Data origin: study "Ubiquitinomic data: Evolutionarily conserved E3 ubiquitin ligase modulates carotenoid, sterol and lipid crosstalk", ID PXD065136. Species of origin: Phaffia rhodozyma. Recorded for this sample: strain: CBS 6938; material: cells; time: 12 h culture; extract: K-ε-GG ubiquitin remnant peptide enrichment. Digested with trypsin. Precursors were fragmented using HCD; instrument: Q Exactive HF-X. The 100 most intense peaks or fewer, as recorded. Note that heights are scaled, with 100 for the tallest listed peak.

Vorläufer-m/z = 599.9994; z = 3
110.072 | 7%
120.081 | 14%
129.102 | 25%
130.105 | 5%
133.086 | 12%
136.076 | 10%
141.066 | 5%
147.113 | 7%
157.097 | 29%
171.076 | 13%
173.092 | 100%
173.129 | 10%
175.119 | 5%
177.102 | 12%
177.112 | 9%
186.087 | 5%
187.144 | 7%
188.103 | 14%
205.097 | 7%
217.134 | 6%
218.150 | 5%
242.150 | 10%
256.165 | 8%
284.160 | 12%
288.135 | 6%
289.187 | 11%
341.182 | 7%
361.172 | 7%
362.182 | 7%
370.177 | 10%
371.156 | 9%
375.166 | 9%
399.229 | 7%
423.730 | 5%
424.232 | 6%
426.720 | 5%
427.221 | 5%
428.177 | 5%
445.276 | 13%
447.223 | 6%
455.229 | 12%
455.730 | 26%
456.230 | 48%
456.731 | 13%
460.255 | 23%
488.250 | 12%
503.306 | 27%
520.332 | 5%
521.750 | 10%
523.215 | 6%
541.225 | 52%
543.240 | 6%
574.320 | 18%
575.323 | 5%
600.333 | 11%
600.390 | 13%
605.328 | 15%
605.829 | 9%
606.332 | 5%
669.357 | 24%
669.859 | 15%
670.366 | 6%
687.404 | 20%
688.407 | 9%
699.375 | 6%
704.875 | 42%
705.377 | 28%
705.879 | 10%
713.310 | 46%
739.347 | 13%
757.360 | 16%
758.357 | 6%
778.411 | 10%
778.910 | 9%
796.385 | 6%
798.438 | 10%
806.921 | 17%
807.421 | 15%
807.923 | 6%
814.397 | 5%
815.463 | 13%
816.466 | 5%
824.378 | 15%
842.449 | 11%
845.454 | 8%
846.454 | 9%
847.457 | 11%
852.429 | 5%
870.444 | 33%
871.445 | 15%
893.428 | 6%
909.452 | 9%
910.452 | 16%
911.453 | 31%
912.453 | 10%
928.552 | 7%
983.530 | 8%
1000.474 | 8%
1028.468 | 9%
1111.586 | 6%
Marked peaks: y1 at 147.113 | y2 at 218.150 | y3 at 289.187 | y5 at 445.276 | y6 at 574.320 | y7 at 687.404 | y8 at 815.463 | y9 at 928.552 | b7 at 757.360 | b8 at 870.444 | b9 at 983.530 | b10 at 1111.586 | y1-H2O at 129.102 | y8-NH3 at 798.438 | y8-H2O 2+ at 399.229 | b7-H2O at 739.347 | b7-H2O 2+ at 370.177 | b8-H2O at 852.429 | b8-H2O 2+ at 426.720 | a8 at 842.449 | y1-H2O isotope at 130.105 | b8-H2O 2+ isotope at 427.221 | y6 isotope at 575.323 | y7 isotope at 688.407 | b7 isotope at 758.357 | y8 isotope at 816.466 | b8 isotope at 871.445
Sequence: NSRPNTSLLQIEGVAAK
Match probability: 0.99
PTMs: none
Molecular formula: C76H132N24O26
Calculated mass: 1796.9745 Da
Matched intensity: 22%
From protein: 60s ribosomal protein l33-a-like protein (A0A0F7SHC6)
Observed mass: 1796.976 Da